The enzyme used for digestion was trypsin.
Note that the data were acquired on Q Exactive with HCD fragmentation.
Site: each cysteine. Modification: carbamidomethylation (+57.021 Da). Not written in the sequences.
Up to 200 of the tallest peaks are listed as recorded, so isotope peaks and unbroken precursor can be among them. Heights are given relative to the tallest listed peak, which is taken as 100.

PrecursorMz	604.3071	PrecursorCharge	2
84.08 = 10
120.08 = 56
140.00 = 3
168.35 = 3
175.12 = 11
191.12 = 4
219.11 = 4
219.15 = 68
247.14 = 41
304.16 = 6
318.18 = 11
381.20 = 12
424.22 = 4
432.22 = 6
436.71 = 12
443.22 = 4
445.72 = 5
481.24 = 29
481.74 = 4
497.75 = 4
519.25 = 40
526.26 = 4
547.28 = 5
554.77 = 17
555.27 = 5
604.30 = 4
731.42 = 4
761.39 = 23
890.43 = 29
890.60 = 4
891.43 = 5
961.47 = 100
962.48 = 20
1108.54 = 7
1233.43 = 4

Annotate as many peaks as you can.
120.08: immonium F
175.12: y1
191.12: internal FA-CO
219.11: internal FA
219.15: a2
247.14: b2
304.16: y2
318.18: b3
381.20: y5++
432.22: y3
436.71: y6-H2O++
443.22: internal AEK[GG]
445.72: y6++
481.24: y7++
519.25: y4
554.77: y8++
555.27: y8++ 13C
604.30: precursor++
761.39: y5
890.43: y6
891.43: y6 13C
961.47: y7
962.48: y7 13C
1108.54: y8

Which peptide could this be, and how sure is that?
VFAEK[GG]SQER
Est. probability: 0.99
Alternatives: -

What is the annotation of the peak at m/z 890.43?
Ion: y6. m/z: 890.43. Corresponds to the last 6 residues (EKSQER), charge 1+.